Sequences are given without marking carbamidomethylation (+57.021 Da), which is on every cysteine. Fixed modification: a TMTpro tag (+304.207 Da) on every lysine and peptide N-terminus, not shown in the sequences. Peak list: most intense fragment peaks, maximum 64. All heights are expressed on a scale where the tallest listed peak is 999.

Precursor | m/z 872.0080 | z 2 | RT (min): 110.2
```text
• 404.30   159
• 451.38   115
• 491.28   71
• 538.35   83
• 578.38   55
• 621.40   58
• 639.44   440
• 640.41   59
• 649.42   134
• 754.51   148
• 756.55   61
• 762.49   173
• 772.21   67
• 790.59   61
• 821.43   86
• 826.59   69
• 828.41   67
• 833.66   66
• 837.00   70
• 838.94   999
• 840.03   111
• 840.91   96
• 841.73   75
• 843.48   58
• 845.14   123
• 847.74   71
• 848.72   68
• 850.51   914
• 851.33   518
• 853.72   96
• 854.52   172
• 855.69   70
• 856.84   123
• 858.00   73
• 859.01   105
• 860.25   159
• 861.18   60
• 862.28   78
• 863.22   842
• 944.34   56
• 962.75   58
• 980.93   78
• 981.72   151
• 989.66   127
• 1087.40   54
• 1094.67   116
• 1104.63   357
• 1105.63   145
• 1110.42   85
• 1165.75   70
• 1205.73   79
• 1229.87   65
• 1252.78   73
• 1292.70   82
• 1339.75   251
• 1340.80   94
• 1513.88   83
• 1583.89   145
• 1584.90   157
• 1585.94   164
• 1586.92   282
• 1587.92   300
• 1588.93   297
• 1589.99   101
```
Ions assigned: y1 +K = 451.38; y2 +S = 538.35; y3 +T = 639.44; y4 +D = 754.51; y6 +NL = 981.72; y7 +L = 1094.67; y8 +A = 1165.75; y9 +S = 1252.78; y10 +S = 1339.75; b1 +V = 404.30; b3 +SS = 578.38; b4 +A = 649.42; b5 +L = 762.49; b7 +NL = 989.66; b8 +D = 1104.63; b9 +T = 1205.73; b10 +S = 1292.70; y5-NH3 = 850.51; precursor-H2O++ = 863.22; y3 isotope = 640.41; y5-NH3 isotope = 851.33; b8 isotope = 1105.63; y10 isotope = 1340.80
Possible peptides: {"VSSALNLDTSK": "99%"}
Modifications: only the fixed ones; Formula: C63[13C]14H133N15[15N]4O25; Matched intensity: 50%; Backbone bonds with an ion: 9 of 10; From protein: Neuroblast differentiation-associated protein AHNAK (AHNAK, Q09666); Residues: 5602-5612; Taxon: Homo sapiens; Observed mass: 1742.001 Da

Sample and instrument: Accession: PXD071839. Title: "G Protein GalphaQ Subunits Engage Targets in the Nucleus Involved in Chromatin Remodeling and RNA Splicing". Sample: Homo sapiens. Proximity labeling screen to identify signaling partners of the G protein alpha subunit Galphaq in HEK293A cells using TurboID fused to wild-type or constitutively active (Q209L) Galphaq, with a plasma membrane-targeted TurboID-CaaX as a non-specific control, each in triplicate. Biotinylated proteins were captured by streptavidin and quantified by TMT10plex multiplexed LC-MS/MS. Biotin labeling (500 µM, 1 h), streptavidin pulldown, on-bead trypsin digestion, TMT10plex labeling, high-pH reversed-phase fractionation into 8 fractions; nano-LC C18 on Orbitrap Fusion with multinotch SPS-MS3; Proteome Discoverer 2.4. Conditions of this sample: strain: HEK293A; material: cells; extract: streptavidin pulldown of biotinylated proteins; multiplexed conditions: Galphaq(Q209L)-TurboID, Galphaq(wild type)-TurboID, TurboID-CaaX control. The enzyme used for digestion was trypsin. Fragmentation by CID; spectra measured on Orbitrap Fusion. Low-resolution MS/MS; allow 0.5 m/z on fragment masses.